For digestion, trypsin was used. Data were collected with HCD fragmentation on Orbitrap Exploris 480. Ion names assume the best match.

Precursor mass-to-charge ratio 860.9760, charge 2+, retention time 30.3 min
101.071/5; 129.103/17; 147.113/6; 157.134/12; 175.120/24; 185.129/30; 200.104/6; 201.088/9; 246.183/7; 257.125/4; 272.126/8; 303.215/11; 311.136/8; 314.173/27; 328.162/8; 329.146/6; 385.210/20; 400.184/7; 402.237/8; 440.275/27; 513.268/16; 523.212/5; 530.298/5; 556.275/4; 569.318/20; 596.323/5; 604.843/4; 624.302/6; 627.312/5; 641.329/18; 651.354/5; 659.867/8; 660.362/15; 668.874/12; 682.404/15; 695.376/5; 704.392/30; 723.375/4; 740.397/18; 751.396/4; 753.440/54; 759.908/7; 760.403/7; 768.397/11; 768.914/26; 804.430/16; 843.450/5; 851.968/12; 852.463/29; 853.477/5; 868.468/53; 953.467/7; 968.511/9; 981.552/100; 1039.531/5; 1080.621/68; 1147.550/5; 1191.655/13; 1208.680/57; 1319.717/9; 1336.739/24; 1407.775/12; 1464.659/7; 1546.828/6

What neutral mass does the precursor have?
Multiplying (m/z − 1.00728) by 2 gives a neutral mass of 1719.937 Da.

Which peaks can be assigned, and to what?
y1+ +R 175.12
y2+ +K 303.22
y3+ +H 440.28
y4+ +E 569.32
y5+ +L 682.40
y6+ +A 753.44
y7+ +D 868.47
y8+ +L 981.55
y9+ +V 1080.62
y10+ +Q 1208.68
y10++ 604.84
y11+ +Q 1336.74
y11++ 668.87
y12+ +A 1407.78
y12++ 704.39
y13++ +E 768.91
y14++ +A 804.43
b2+ +LA 185.13
b3+ +E 314.17
b4+ +A 385.21
b5+ +Q 513.27
b6+ +Q 641.33
b7+ +V 740.40
b8+ +L 853.48
b9+ +D 968.51
b14+ 1546.83
y10-NH3+ 1191.66
y11-NH3+ 1319.72
y11-H2O++ 659.87
y11-NH3++ 660.36
y13-H2O++ 759.91
y13-NH3++ 760.40
b6-NH3+ 624.30
b7-NH3+ 723.38
a2+ 157.13
precursor-H2O++ 851.97
precursor-NH3++ 852.46
AQ internal 200.10
AE internal 201.09
QQ internal 257.13
AEA internal 272.13
EAQ-H2O internal 311.14
AQQ internal 328.16
EAQ internal 329.15
AEAQ internal 400.18
imm. Q 101.07

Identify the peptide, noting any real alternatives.
LAEAQQVLDALEHKR
Probability correct: 0.99

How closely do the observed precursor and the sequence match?
The calculated m/z is 860.9707, so the error is +6.2 ppm.

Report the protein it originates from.
Uncharacterized protein (DVU_1455, Q72C29, Nitratidesulfovibrio vulgaris), residues 153 to 167.